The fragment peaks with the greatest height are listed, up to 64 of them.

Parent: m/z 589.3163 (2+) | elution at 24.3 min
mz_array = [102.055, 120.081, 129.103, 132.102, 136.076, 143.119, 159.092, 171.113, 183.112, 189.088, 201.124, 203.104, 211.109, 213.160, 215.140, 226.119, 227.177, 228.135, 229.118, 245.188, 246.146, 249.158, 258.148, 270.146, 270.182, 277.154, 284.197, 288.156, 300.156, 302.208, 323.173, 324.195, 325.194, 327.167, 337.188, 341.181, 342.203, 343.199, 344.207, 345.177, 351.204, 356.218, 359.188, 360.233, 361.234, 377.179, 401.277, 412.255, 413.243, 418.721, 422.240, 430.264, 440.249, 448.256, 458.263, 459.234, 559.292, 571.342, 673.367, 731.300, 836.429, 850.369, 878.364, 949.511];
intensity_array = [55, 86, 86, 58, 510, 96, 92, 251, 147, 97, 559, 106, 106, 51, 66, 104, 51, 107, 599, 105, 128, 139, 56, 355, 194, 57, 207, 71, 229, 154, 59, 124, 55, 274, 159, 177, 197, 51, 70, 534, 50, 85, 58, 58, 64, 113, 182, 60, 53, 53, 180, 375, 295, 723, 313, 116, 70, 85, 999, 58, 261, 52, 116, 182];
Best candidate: EVLYPQPFGK - almost certain
Molecular formula: C57H84N12O15
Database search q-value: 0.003
Measured neutral mass: 1176.618 Da
Marked peaks: a1 at 102.055 | F immonium at 120.081 | y1-H2O at 129.103 | Y immonium at 136.076 | a2 at 201.124 | b2-H2O at 211.109 | int(VL) at 213.160 | int(PQ) at 226.119 | b2 at 229.118 | int(LY-CO) at 249.158 | int(LY) at 277.154 | int(PQP) at 323.173 | b3-H2O at 324.195 | y6++ at 337.188 | b3 at 342.203 | y3 at 351.204 | y7++ at 418.721 | y4 at 448.256 | y5-NH3 at 559.292 | y6 at 673.367 | y7 at 836.429 | y8 at 949.511

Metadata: Conditions of this sample: organism: Desulfofundulus kuznetsovii; strain: TPOSR; material: cells; genotype: wild type; treatment: electron donor: butanol; dose: 5 mM; medium: sulfate basal medium with cobalt and vitamin B12; time: mid-exponential phase; setting: 55 °C. Cleaved with trypsin. Mass spectrometer Orbitrap Exploris 480, fragmentation HCD.